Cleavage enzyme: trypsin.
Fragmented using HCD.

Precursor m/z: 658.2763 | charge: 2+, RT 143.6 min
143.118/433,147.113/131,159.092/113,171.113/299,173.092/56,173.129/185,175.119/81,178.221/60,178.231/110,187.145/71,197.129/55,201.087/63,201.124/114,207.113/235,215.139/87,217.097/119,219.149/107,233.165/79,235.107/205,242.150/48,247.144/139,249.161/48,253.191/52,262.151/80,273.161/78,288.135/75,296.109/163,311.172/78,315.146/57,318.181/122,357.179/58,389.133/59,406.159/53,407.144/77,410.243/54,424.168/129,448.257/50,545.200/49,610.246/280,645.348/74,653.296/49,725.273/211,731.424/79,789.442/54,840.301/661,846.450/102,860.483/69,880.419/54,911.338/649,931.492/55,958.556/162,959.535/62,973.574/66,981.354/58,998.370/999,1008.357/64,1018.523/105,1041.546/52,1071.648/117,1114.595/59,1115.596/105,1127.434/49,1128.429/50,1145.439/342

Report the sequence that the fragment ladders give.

Charge 2+ and m/z 658.2763 put the neutral mass of the precursor at 1314.538 Da.

Here is the y series, read from the C-terminus and starting from water plus a proton (19.018):
y1 147.113: +128.095 = K
y2 296.109: +148.996 = C(+45.99)
y3 424.168: +128.059 = Q
y4 610.246: +186.078 = W
y5 725.273: +115.027 = D
y6 840.301: +115.028 = maybe D
y7 911.338: +71.037 = A
y8 998.370: +87.032 = S
y9 1145.439: +147.069 = F
Subtract the last y ion from the whole peptide (MH+): 170.11 = a gap consistent with A + V, or G + L/I

Stepping through the b ions from the N-terminus, beginning from a proton (1.007):
b2 171.113: +170.106 = a gap consistent with A + V, or G + L/I
b3 318.181: +147.068 = F

That gives {170.106}FSA{115.028}DWQC[Methylthio]K; these steps do not settle the rest.

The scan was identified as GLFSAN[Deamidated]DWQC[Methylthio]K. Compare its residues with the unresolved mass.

170.106: GL, 170.106 by calculation
115.028: N[Deamidated], 115.027 by calculation
Calculated mass 1314.537 Da; observed 1314.538 Da.

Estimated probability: 99%
Labelled peaks: 143.118 = a2; 147.113 = y1; 159.092 = W immonium; 171.113 = b2; 207.113 = int(FS-28); 217.097 = int(FS-18); 235.107 = int(FS); 296.109 = y2; 315.146 = int(WQ); 318.181 = b3; 389.133 = int(SAN[Deamidated]D); 406.159 = y3-18; 407.144 = y3-17; 424.168 = y3; 545.200 = int(N[Deamidated]DWQ); 610.246 = y4; 725.273 = y5; 840.301 = y6; 911.338 = y7; 998.370 = y8; 1127.434 = y9-18; 1128.429 = y9-18 13C; 1145.439 = y9